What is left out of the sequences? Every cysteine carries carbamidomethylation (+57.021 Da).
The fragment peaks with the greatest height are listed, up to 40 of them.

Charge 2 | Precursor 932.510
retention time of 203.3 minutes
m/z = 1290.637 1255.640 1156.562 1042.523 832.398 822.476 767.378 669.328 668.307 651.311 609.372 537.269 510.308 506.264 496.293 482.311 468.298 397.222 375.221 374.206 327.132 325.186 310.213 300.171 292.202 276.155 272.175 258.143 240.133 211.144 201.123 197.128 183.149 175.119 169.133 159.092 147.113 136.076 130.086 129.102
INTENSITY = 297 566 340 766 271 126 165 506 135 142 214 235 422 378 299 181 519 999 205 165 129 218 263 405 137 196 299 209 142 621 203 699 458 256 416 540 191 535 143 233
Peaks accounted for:
mz,ion
147.113,y1
276.155,y2
375.221,y3
506.264,y4
669.328,y5
832.398,y6
1042.523,y8
1156.562,y9
1255.640,y10
197.128,b2
310.213,b3
496.293,b4
609.372,b5
822.476,b7
129.102,y1-H2O
130.086,y1-NH3
258.143,y2-H2O
651.311,y5-H2O
292.202,b3-H2O
169.133,a2
468.298,a4
183.149,internal PL-CO
211.144,internal PL
272.175,internal LW-CO
300.171,internal LW
325.186,internal NPL
327.132,internal YY
374.206,internal PLY
397.222,internal PLW
510.308,internal PLWI
537.269,internal PLYY
668.307,internal PLYYM
767.378,internal PLYYMV
136.076,immonium Y
159.092,immonium W
Best candidate: VPLWIVNPLYYMVEK, firm
Modified residues: none; Chemical formula: C92H138N18O21S; Matched intensity: 92%

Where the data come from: The sample was obtained from Schistosoma mansoni. Experimental condition: material: male head; time: adult, 45 days after mouse infection; sex: male. Digestion of the proteins employed trypsin.